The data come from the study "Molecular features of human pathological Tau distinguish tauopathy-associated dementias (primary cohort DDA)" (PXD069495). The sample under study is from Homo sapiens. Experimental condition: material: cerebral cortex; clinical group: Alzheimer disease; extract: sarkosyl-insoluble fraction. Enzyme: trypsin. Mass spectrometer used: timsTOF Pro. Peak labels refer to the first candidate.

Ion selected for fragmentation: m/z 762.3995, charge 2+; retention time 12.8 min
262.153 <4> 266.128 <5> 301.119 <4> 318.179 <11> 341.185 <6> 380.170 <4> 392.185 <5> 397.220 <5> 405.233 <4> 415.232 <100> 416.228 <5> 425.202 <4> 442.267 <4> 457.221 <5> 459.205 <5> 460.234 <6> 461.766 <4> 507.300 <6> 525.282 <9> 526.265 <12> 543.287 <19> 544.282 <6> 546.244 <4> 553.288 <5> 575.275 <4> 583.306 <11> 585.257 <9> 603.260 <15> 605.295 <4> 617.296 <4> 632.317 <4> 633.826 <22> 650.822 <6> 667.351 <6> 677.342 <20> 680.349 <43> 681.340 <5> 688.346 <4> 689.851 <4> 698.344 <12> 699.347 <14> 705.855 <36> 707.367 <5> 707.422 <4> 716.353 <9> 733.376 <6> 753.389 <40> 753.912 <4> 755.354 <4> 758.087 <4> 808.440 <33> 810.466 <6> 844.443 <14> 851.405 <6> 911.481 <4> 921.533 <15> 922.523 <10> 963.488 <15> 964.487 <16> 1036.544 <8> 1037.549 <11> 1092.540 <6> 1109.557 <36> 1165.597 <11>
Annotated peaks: 318.179 y4; 341.185 b4-H2O; 415.232 y5; 526.265 y6-NH3; 543.287 y6; 583.306 y11^2; 585.257 b6-H2O; 603.260 b6; 632.317 b12^2; 633.826 y12^2; 677.342 y13^2; 680.349 y7; 698.344 b7-H2O; 705.855 y14^2; 716.353 b7; 753.389 parent-H2O^2; 808.440 y8; 844.443 b8; 921.533 y9; 963.488 b9-H2O; 964.487 b9-NH3; 1036.544 y10; 1092.540 b10-NH3; 1109.557 b10; 1165.597 y11
Interpretation: IGSTEN[Deamidated]LKHQPGGGK [99%]
Modified residues: deamidation on N6; Elemental formula: C64H106N20O23; Calculated mass: 1522.7740 Da; Error: +6.9 ppm; Share of listed intensity explained: 71%; Bond coverage: 12 of 14; Measured neutral mass: 1522.784 Da